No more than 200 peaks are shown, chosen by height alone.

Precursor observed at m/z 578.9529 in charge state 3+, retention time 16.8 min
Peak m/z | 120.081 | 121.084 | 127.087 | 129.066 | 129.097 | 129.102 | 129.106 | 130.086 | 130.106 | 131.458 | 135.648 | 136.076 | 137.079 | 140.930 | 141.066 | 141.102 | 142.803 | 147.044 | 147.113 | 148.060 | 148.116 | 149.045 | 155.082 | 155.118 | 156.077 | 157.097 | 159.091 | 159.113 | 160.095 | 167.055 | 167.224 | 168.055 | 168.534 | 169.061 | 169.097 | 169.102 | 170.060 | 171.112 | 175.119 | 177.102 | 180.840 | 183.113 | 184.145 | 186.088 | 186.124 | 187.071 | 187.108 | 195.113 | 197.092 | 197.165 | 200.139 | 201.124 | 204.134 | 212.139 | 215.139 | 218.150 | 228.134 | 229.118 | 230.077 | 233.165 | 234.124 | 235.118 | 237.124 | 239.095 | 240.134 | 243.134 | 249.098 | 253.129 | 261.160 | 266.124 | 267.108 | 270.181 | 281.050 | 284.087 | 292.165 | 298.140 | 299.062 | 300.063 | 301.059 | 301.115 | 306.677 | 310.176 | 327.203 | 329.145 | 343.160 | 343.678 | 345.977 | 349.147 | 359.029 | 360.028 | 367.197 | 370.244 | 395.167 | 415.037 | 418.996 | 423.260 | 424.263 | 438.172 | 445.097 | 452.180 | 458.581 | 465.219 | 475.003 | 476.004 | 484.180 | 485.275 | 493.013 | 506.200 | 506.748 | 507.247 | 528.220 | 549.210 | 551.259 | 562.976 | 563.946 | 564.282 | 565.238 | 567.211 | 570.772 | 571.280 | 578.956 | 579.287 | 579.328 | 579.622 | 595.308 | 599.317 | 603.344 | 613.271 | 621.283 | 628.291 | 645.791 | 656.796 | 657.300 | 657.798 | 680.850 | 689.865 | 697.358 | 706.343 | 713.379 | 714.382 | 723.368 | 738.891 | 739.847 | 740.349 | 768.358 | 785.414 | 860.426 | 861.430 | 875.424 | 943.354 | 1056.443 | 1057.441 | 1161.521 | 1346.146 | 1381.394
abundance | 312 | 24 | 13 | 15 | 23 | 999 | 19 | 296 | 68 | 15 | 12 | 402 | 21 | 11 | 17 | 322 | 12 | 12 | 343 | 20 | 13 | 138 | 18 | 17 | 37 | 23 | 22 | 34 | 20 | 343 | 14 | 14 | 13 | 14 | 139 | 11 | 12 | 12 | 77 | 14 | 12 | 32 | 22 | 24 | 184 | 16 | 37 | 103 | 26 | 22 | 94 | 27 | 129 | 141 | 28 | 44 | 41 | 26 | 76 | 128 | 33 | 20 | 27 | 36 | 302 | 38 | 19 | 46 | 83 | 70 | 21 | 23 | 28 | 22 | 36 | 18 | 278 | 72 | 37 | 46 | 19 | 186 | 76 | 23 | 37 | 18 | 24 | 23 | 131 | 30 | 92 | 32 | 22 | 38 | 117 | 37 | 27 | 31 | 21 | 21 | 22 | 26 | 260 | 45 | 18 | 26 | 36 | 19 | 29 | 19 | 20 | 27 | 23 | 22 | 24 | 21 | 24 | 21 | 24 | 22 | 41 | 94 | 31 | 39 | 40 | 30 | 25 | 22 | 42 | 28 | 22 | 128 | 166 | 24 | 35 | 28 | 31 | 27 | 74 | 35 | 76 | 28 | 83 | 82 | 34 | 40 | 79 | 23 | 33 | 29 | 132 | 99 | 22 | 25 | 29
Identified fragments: 120.081 is b2-18^2, 129.066 is b1, 129.102 is y1-18, 130.086 is y1-17, 130.106 is y1-18 13C, 136.076 is immonium Y, 137.079 is immonium Y 13C, 147.113 is y1, 148.116 is y1 13C, 240.134 is b2-17, 292.165 is y2-18, 301.115 is QGD internal, 310.176 is y2, 343.160 is LDN internal, 370.244 is b3, 395.167 is EHQ internal, 423.260 is y3, 438.172 is HQGD internal, 485.275 is b4, 506.748 is b8^2, 507.247 is b8^2 13C, 528.220 is NFEH internal, 570.772 is b9^2, 571.280 is b9^2 13C, 578.956 is precursor^3, 595.308 is y5, 599.317 is b5, 656.796 is b11^2, 657.300 is b11^2 13C, 657.798 is b11^2 13C2, 706.343 is y6-17, 723.368 is y6, 739.847 is y12^2, 740.349 is y12^2 13C, 860.426 is y7, 861.430 is y7 13C, 875.424 is b7
Best hit: [Carbamidomethyl]-AKLDNFEHQGDIYK
Confidence: 0.30
Alternatives: AK[Carbamidomethyl]LDNFEHQGDIYK (prob. 0.20)

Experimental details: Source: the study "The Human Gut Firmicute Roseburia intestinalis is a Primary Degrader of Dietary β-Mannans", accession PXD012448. Source species: Roseburia intestinalis L1-82. The study asks how the gut Firmicute Roseburia intestinalis degrades dietary β-mannans. Cultures grown on YCFA with glucose or acetylated galactoglucomannan (AcGGM) as sole carbon source were compared by label-free proteomics of gel-fractionated proteins. Conditions of this sample: strain: L1-82; genome: PRJNA30005; medium: YCFA with 0.5% acetylated galactoglucomannan; time: mid-exponential phase. The protease used was trypsin. The fragmentation method was HCD, and the measurements were made on Q Exactive.